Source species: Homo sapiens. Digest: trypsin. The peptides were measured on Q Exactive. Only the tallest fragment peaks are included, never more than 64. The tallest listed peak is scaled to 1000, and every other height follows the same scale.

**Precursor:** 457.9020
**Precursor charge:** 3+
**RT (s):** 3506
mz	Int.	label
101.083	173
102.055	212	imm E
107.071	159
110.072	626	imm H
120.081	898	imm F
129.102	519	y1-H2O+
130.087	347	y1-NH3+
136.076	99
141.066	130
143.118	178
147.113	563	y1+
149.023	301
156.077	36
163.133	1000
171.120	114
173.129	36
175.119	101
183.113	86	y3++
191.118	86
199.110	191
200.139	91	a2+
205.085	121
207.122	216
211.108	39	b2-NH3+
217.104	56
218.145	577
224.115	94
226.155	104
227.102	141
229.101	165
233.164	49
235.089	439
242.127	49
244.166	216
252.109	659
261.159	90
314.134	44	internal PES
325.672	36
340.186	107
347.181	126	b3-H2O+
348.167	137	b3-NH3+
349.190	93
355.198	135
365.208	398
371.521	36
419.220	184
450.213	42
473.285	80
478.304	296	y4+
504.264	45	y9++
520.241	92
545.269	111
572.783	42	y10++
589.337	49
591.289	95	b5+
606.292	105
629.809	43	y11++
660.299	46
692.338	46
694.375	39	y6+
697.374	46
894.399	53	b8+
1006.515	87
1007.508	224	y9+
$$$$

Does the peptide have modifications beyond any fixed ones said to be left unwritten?
Yes, the following: deamidation on Q8.

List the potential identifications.
1. LNHPESSQ(deam)LFAK	firm

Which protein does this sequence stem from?
Peroxisome proliferator-activated receptor gamma (PPARG, P37231), residues 451 to 462.

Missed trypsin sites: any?
No missed cleavages.

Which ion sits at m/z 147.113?
The ion y1+ gives the peak at m/z 147.113; it corresponds to the last residue (K), charge 1+.